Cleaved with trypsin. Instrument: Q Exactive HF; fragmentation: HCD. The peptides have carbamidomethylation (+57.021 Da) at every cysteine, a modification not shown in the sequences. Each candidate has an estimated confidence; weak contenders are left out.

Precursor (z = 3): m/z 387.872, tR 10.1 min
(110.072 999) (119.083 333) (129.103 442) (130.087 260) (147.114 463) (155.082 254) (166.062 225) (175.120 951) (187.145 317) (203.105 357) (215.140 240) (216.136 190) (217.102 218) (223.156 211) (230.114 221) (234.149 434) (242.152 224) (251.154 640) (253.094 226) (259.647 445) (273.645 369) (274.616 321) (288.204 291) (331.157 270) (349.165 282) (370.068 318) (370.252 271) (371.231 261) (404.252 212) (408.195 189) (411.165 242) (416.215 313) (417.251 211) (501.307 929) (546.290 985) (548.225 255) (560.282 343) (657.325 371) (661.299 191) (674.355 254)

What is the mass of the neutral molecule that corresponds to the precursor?
1160.594 Da; that is (m/z − 1.00728) times 3.

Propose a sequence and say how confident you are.
LHSAHDPGLSK (prob. 99%)

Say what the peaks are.
y1 at 147.11 | y2 at 234.15 | y4 at 404.25 | y5 at 501.31 | b2 at 251.15 | b5 at 546.29 | b5^2+ at 273.65 | b6 at 661.30 | b6^2+ at 331.16 | b8^2+ at 408.20 | y1-H2O at 129.10 | y1-NH3 at 130.09 | y2-H2O at 216.14 | y5-H2O^2+ at 242.15 | a2 at 223.16 | internal SAHD at 411.17 | immonium H at 110.07

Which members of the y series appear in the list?
y1, y2, y4 and y5.

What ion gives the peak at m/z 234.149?
What appears at m/z 234.149 is y2, namely the last 2 residues (SK), charge 1+.

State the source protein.
Ubiquitin carboxyl-terminal hydrolase 54 (USP54, Q70EL1), residues 1360 to 1370.

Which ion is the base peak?
That peak, m/z 110.072, is immonium H: the immonium ion of histidine.